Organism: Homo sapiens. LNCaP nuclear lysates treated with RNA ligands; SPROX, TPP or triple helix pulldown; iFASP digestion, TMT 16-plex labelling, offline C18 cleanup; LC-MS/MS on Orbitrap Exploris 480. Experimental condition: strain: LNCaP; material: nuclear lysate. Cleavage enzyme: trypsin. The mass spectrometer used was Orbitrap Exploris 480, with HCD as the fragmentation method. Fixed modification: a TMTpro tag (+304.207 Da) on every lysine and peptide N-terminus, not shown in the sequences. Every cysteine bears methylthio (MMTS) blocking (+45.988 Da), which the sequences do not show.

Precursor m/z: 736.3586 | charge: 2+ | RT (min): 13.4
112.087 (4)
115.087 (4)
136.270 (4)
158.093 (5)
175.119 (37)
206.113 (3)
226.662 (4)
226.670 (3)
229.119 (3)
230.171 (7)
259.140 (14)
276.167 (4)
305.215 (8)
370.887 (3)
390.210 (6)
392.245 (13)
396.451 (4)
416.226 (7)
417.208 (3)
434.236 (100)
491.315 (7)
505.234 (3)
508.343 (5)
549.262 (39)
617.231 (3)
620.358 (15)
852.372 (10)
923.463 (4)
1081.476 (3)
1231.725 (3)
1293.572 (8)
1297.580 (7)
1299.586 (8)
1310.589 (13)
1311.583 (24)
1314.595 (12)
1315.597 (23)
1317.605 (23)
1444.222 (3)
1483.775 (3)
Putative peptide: SVETSDDGTTR
Conf.: near certain, 99%
PTMs: only the fixed ones; Formula: C52[13C]7H99N15[15N]2O26; Precursor mass error: -6.5 ppm; Share of listed intensity explained: 60%; Bond coverage: 7 of 10; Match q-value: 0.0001; Source protein: Catenin delta-1 (CTNND1, O60716); Protein positions: 125-135; Organism: Homo sapiens; Neutral mass: 1470.703 Da; Peptide ends: one end was not made by the enzyme; Residues whose order the peaks leave open: T4-D6, G8-T9
Fragment annotation:
112.087 (4) <imm(R-NH3)>
115.087 (4) <unknown>
136.270 (4) <unknown>
158.093 (5) <y1-NH3>
175.119 (37) <y1>
206.113 (3) <unknown>
226.662 (4) <unknown>
226.670 (3) <unknown>
229.119 (3) <internal VE>
230.171 (7) <unknown>
259.140 (14) <y2-NH3>
276.167 (4) <y2>
305.215 (8) <tag ion>
370.887 (3) <unknown>
390.210 (6) <unknown>
392.245 (13) <b1>
396.451 (4) <unknown>
416.226 (7) <y4-H2O>
417.208 (3) <y4-NH3>
434.236 (100) <y4>
491.315 (7) <b2>
505.234 (3) <unknown>
508.343 (5) <unknown>
549.262 (39) <y5>
617.231 (3) <unknown>
620.358 (15) <b3>
852.372 (10) <y8>
923.463 (4) <b6>
1081.476 (3) <unknown>
1231.725 (3) <unknown>
1293.572 (8) <unknown>
1297.580 (7) <unknown>
1299.586 (8) <unknown>
1310.589 (13) <unknown>
1311.583 (24) <unknown>
1314.595 (12) <unknown>
1315.597 (23) <unknown>
1317.605 (23) <unknown>
1444.222 (3) <unknown>
1483.775 (3) <unknown>